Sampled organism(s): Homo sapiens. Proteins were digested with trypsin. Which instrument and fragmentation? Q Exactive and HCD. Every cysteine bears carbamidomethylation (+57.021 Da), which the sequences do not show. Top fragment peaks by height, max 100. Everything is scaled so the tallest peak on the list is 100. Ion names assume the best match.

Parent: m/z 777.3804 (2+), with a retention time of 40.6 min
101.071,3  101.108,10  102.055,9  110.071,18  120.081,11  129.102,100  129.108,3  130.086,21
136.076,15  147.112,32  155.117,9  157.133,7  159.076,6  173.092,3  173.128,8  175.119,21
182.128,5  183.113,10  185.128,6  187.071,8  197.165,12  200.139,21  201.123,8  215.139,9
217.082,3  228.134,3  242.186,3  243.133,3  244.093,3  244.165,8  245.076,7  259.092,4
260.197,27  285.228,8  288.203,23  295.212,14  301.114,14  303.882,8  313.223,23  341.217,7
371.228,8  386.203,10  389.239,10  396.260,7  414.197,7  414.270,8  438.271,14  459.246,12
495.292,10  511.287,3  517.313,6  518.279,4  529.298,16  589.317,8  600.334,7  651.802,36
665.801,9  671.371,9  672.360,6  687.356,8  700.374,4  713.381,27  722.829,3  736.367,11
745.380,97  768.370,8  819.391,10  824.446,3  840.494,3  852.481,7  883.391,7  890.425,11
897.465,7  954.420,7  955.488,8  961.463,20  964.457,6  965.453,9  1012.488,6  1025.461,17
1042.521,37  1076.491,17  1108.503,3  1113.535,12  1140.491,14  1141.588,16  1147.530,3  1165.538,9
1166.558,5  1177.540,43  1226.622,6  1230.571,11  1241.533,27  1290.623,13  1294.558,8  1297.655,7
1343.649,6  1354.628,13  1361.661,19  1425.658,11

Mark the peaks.
y1 +K	147.112
y2 +L	260.197
y3 +E	389.239
y4 +E	518.279
y5 +A	589.317
y7 +M[Oxidation]M[Oxidation]	883.391
y8 +A	954.420
y9 +A	1025.461
y10 +D	1140.491
y11 +T	1241.533
y12 +I	1354.628
y13 +A	1425.658
b2 +KA	200.139
b3 +I	313.223
b4 +T	414.270
b5 +D	529.298
b6 +A	600.334
b7 +A	671.371
b12	1294.558
y1-H2O	129.102
y1-NH3	130.086
y2-H2O	242.186
y3-H2O	371.228
y7-CH4SO	819.391
y8-CH4SO	890.425
y9-CH4SO	961.463
y10-CH4SO	1076.491
y11-CH4SO	1177.540
y12-CH4SO	1290.623
y13-CH4SO	1361.661
b2-H2O	182.128
b2-NH3	183.113
b3-H2O	295.212
b4-H2O	396.260
b5-H2O	511.287
b12-CH4SO	1230.571
b13-CH4SO	1343.649
a1	101.108
a3	285.228
prec-CH4SO^2	745.380
prec-H2O^2	768.370
imm(E)	102.055

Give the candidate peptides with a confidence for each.
KAITDAAM[Oxidation]M[Oxidation]AEELK 99%